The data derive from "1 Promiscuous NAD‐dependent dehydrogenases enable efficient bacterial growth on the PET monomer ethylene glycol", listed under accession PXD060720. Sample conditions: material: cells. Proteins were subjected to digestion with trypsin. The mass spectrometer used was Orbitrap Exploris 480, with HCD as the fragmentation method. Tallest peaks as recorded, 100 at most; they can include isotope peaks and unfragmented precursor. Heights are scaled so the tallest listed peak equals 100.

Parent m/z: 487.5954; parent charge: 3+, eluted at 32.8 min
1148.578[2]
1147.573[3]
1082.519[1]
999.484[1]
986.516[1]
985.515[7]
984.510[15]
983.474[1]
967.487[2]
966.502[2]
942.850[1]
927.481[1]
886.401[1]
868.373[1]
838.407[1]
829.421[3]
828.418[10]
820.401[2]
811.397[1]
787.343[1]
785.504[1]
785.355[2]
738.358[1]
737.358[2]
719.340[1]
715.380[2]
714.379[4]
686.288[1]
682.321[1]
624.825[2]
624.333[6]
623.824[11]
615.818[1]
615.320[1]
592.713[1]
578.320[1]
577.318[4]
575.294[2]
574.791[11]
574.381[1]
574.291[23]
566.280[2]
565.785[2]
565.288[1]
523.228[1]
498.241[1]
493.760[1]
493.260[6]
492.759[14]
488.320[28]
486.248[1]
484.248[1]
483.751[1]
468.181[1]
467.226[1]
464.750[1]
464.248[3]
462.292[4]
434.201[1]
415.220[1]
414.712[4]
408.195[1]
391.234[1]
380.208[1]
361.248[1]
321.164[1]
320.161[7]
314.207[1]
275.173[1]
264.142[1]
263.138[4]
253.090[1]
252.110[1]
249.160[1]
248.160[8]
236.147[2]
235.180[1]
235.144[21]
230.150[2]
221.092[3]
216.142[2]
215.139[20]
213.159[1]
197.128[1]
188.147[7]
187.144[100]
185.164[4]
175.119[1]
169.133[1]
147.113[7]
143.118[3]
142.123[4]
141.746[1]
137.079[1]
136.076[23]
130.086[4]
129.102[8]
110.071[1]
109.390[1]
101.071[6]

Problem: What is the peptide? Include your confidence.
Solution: TIVYGVNHDTLTK
ID confidence: 0.99

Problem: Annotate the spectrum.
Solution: immonium H (110.071) | y1-H2O (129.102) | y1-NH3 (130.086) | immonium Y (136.076) | immonium Y isotope (137.079) | y1 (147.113) | internal-IV-CO (185.164) | a2 (187.144) | a2 isotope (188.147) | b2-H2O (197.128) | internal-IV (213.159) | b2 (215.139) | b2 isotope (216.142) | internal-YG (221.092) | y2-H2O (230.150) | internal-VY-CO (235.144) | internal-VY-CO isotope (236.147) | y2 (248.160) | internal-NH (252.110) | internal-HD (253.090) | internal-VY (263.138) | internal-VY isotope (264.142) | b3 (314.207) | internal-VYG (320.161) | internal-VYG isotope (321.164) | y3 (361.248) | y7²⁺ (414.712) | internal-YGVN (434.201) | y4 (462.292) | y8²⁺ (464.248) | y8²⁺ isotope (464.750) | internal-HDTL (467.226) | internal-NHDT (468.181) | y9-H2O²⁺ (483.751) | y9-NH3²⁺ (484.248) | y9²⁺ (492.759) | y9²⁺ isotope (493.260) | y9²⁺ 2nd isotope (493.760) | y10-H2O²⁺ (565.288) | y10²⁺ (574.291) | y10²⁺ isotope (574.791) | y10²⁺ 2nd isotope (575.294) | y5 (577.318) | y5 isotope (578.320) | y11²⁺ (623.824) | y6 (714.379) | y6 isotope (715.380) | y7-NH3 (811.397) | y7 (828.418) | y7 isotope (829.421) | y8 (927.481) | y9-H2O (966.502) | y9-NH3 (967.487) | y9 (984.510) | y9 isotope (985.515) | y9 2nd isotope (986.516) | b9 (999.484) | b10-H2O (1082.519) | y10 (1147.573) | y10 isotope (1148.578)

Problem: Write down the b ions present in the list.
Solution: b2, b3 and b9.